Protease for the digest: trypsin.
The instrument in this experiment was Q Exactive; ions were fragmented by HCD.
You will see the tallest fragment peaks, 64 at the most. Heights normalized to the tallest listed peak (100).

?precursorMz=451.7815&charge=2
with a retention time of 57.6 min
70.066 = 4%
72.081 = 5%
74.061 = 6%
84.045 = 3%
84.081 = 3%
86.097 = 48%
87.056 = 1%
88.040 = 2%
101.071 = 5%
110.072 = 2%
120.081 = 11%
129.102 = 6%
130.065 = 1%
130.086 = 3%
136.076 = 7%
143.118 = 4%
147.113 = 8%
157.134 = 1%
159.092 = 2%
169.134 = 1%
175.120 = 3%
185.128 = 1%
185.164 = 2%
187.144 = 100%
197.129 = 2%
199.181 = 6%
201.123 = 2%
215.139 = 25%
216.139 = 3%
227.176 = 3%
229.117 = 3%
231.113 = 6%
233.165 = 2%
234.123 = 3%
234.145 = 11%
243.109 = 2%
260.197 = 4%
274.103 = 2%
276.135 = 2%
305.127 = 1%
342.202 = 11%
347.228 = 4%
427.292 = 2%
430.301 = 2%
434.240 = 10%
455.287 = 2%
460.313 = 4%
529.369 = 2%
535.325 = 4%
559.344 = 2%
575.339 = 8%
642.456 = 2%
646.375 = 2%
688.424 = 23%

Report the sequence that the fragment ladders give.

At charge 2+, a precursor m/z of 451.7815 gives a neutral mass of 901.548 Da.

y ladder, starting at 19.018 for water plus a proton, read from the C-terminus:
y1 147.113: +128.095 = K
y2 234.145: +87.032 = S
y3 347.228: +113.083 = L/I
y4 460.313: +113.085 = L/I
y5 575.339: +115.026 = D
y6 688.424: +113.085 = L/I
Intact peptide (MH+) less the final y ion: 214.13 = perhaps L/I + T (order unknown)

The steps fix [gap 214.13]LDLLSK, where a mass stands for residues that they leave open. L is written for L/I.

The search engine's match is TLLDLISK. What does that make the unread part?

- TL: calculated 214.132, observed 214.13
Total: 901.548 Da calculated, 901.548 Da from the precursor.

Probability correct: 99%
Explained peaks: 74.06 a1, 84.08 imm(K-NH3), 86.10 imm(L/I), 88.04 imm(D), 129.10 y1-H2O, 130.09 y1-NH3, 147.11 y1, 187.14 a2, 197.13 b2-H2O, 199.18 internal-LL-CO, 201.12 internal-IS, 215.14 b2, 227.18 internal-LL, 229.12 internal-LD, 234.15 y2, 342.20 internal-LLD, 347.23 y3, 455.29 internal-LLDL, 460.31 y4, 575.34 y5, 688.42 y6